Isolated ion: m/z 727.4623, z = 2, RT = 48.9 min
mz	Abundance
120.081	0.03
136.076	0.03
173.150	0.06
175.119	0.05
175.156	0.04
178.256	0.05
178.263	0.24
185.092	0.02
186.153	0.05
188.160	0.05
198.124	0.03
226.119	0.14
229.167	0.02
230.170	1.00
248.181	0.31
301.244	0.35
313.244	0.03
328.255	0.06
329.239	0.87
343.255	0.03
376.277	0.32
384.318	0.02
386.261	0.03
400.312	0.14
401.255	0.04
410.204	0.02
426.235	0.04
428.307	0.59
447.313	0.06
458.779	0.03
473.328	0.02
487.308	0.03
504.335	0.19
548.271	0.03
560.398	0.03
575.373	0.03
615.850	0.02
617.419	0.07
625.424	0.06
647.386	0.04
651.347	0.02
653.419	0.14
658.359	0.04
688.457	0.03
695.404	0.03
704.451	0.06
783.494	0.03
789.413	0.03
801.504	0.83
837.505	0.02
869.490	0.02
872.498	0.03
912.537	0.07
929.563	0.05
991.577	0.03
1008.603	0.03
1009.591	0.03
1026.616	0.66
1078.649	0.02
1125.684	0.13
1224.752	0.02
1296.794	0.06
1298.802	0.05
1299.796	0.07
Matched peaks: 185.092 [PS internal], 198.124 [PQ-CO internal], 226.119 [PQ internal], 230.170 [tag ion], 301.244 [a1+], 329.239 [b1+], 376.277 [y1+], 400.312 [a2+], 401.255 [y5++], 410.204 [PQPS internal], 426.235 [QPSL internal], 428.307 [b2+], 487.308 [y2-NH3+], 504.335 [y2+], 617.419 [y3+], 625.424 [a4+], 651.347 [PQPSLQ internal], 653.419 [b4+], 704.451 [y4+], 783.494 [y5-H2O+], 801.504 [y5+], 837.505 [b6+], 912.537 [y6-NH3+], 929.563 [y6+], 1008.603 [y7-H2O+], 1009.591 [y7-NH3+], 1026.616 [y7+], 1078.649 [b8+], 1125.684 [y8+]
Best match: [+229.1629]-VVPQPSLQK[+229.1629]
Assignment confidence: very strong
Modified residues: a TMT 6/10/11-plex tag on the N-terminus and a TMT 6/10/11-plex tag on K9; Calculated mass: 1452.9070 Da; Mass error: +2.1 ppm; Intensity explained: 77%; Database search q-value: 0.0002; Precursor neutral mass: 1452.910 Da; Stretches of unproven order: none

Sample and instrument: The sample under study is from Cricetulus griseus. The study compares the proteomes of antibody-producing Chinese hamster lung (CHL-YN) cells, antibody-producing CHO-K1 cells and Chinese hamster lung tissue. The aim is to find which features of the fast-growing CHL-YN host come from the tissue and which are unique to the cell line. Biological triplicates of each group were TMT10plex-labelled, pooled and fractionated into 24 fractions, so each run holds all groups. Sample details: tmt channels: CHO-K1-IgG cells, CHL-YN-IgG cells, lung tissue (triplicates); fraction: 12. The protein sample was treated with trypsin for digestion. Spectra were acquired by HCD fragmentation; the instrument was Orbitrap Fusion Lumos.